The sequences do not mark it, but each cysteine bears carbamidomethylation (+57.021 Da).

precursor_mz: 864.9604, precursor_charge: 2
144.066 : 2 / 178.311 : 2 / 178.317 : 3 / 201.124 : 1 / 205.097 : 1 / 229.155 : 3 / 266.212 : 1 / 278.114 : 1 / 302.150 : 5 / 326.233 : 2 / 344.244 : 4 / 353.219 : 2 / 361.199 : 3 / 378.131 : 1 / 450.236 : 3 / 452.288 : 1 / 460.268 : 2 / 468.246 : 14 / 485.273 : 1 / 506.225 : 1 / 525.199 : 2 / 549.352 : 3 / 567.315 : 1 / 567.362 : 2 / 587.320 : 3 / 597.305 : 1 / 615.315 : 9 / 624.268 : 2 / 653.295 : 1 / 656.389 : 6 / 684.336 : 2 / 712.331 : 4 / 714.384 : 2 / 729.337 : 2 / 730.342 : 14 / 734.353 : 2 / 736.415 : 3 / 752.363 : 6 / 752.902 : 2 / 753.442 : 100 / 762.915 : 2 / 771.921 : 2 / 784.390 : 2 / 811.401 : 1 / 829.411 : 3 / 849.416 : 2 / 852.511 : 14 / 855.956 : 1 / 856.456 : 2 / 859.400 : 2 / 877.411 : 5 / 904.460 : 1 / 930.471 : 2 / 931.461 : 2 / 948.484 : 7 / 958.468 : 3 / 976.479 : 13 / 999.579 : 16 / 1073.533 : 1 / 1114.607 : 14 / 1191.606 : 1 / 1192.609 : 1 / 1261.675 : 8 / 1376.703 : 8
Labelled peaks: 205.10 [y1], 361.20 [y2], 460.27 [y3], 656.39 [y5], 753.44 [y6], 852.51 [y7], 999.58 [y8], 1114.61 [y9], 1261.68 [y10], 1376.70 [y11], 752.90 [y12^2+], 353.22 [b3], 468.25 [b4], 615.32 [b5], 730.34 [b6], 877.41 [b7], 976.48 [b8], 1073.53 [b9], 762.92 [b13^2+], 736.42 [y6-17], 450.24 [b4-18], 597.31 [b5-18], 712.33 [b6-18], 859.40 [b7-18], 958.47 [b8-18], 587.32 [a5], 849.42 [a7], 948.48 [a8], 855.96 [prec-18^2+], 378.13 [internal-DFD], 506.23 [internal-KDFD], 525.20 [internal-DFDF], 549.35 [internal-PPVVR], 856.46 [prec-18^2+ iso1]
Candidate: (-17.03)-QLKDFDFVPPVVRW
Match confidence: near certain
Calculated mass: 1727.9035 Da; Precursor error: +1.6 ppm; Matched intensity: 82%; Cleavages seen: 11 of 13; Organism: Homo sapiens; Stretches of unproven order: Q1-L2, P10-V11

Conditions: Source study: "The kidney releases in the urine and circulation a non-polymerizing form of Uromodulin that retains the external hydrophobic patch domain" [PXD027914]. The origin of the sample is Homo sapiens. Sample conditions: method: Orbitrap Fusion Lumos, chymotrypsin digest, EThcD. Enzymatic digestion was performed using chymotrypsin. Acquired with HCD fragmentation.